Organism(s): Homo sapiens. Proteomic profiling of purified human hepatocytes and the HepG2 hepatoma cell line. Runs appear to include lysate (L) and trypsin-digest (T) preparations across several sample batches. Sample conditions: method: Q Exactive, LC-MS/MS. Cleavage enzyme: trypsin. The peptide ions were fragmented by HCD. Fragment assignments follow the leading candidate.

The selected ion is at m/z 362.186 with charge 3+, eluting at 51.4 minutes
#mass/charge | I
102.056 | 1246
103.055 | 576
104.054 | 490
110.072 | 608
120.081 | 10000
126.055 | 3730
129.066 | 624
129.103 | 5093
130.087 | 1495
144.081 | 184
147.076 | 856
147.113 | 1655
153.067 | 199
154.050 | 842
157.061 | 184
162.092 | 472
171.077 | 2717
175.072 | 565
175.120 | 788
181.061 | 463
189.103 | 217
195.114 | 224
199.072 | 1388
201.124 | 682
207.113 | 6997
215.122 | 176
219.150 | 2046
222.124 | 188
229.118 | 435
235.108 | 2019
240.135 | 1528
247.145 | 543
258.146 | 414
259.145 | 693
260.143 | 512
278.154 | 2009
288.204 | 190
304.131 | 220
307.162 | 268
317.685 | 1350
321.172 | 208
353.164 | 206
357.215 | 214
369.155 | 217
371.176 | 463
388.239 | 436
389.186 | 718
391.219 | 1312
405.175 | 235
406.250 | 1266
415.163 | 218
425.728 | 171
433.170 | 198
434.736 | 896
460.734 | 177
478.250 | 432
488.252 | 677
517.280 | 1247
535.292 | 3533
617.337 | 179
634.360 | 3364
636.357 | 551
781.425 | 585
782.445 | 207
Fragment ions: 147.113 -> y1 +K, 278.154 -> y2 +M, 406.250 -> y3 +K, 535.292 -> y4 +E, 634.360 -> y5 +V, 317.685 -> y5(2+), 781.425 -> y6 +F, 391.219 -> y6(2+), 434.736 -> y7(2+) +S, 478.250 -> y8(2+) +S, 129.103 -> y1-H2O, 130.087 -> y1-NH3, 260.143 -> y2-H2O, 388.239 -> y3-H2O, 195.114 -> y3-NH3(2+), 517.280 -> y4-H2O, 259.145 -> y4-H2O(2+), 617.337 -> y5-NH3, 425.728 -> y7-H2O(2+), 199.072 -> b2-H2O, 433.170 -> b4-H2O, 102.056 -> a1, 147.076 -> int(SS-CO), 157.061 -> int(SS-H2O), 175.072 -> int(SS), 201.124 -> int(VE-CO), 207.113 -> int(SF-CO), 219.150 -> int(FV-CO), 229.118 -> int(VE), 235.108 -> int(SF), 240.135 -> int(EK-H2O), 247.145 -> int(FV), 258.146 -> int(EK), 357.215 -> int(VEK), 371.176 -> int(EKM-H2O), 389.186 -> int(EKM), 488.252 -> int(VEKM), 104.054 -> imm(M), 120.081 -> imm(F)
Possible identities:
1. ESSFVEKMK (prob. 0.99)
Mods: none | Chemical formula: C47H77N11O16S | Calculated monoisotopic mass: 1083.5270 Da | Share of listed intensity explained: 80% | Protein: NADPH--cytochrome P450 reductase (POR, P16435) | Order not fixed by the main ion series: none